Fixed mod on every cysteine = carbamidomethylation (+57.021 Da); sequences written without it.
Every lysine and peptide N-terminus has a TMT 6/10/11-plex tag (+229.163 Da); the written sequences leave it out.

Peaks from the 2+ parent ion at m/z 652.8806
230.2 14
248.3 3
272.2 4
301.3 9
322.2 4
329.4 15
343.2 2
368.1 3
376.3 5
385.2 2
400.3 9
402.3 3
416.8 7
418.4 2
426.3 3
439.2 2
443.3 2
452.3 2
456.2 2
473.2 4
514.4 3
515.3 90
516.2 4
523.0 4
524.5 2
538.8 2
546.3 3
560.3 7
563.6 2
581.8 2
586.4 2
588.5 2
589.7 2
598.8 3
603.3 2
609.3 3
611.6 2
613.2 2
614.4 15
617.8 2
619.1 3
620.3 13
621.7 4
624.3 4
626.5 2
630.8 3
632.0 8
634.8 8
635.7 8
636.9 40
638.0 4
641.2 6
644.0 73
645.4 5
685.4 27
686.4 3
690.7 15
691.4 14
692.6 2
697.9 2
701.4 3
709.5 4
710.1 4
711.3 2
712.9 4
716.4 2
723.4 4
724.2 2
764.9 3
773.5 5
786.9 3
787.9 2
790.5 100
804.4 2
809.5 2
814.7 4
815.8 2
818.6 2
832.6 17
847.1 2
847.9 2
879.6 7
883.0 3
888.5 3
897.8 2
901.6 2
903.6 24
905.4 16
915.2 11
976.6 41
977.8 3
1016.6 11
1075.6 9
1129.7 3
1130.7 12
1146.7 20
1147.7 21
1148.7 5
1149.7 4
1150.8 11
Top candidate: VADVAFALNR, probability 99%
Modified residues: only the fixed ones; Calculated monoisotopic mass: 1303.7451 Da; Precursor mass error: +1.2 ppm; Backbone bonds with an ion: 9 of 9; Observed mass: 1303.747 Da; Order not shown by the fragments: none
What each peak is:
| m/z | ion |
|---|---|
| 272.2 | y2-NH3 |
| 301.3 | a1 |
| 329.4 | b1 |
| 385.2 | y3-NH3 |
| 400.3 | b2 |
| 402.3 | y3 |
| 473.2 | y4 |
| 515.3 | b3 |
| 516.2 | b3 iso1 |
| 614.4 | b4 |
| 620.3 | y5 |
| 644.0 | precursor-H2O++ |
| 685.4 | b5 |
| 686.4 | b5 iso1 |
| 691.4 | y6 |
| 692.6 | y6 iso1 |
| 773.5 | y7-NH3 |
| 790.5 | y7 |
| 832.6 | b6 |
| 888.5 | y8-NH3 |
| 903.6 | b7 |
| 905.4 | y8 |
| 976.6 | y9 |
| 1016.6 | b8 |
| 1130.7 | b9 |

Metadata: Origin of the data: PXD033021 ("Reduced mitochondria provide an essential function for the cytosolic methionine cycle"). Organism: Paratrimastix pyriformis. Experimental condition: material: cells; tmt channels: differential centrifugation subcellular fractions (LOPIT). The digest was prepared with trypsin. These are CID spectra acquired on Orbitrap Fusion. Fragment tolerance: 0.5 m/z.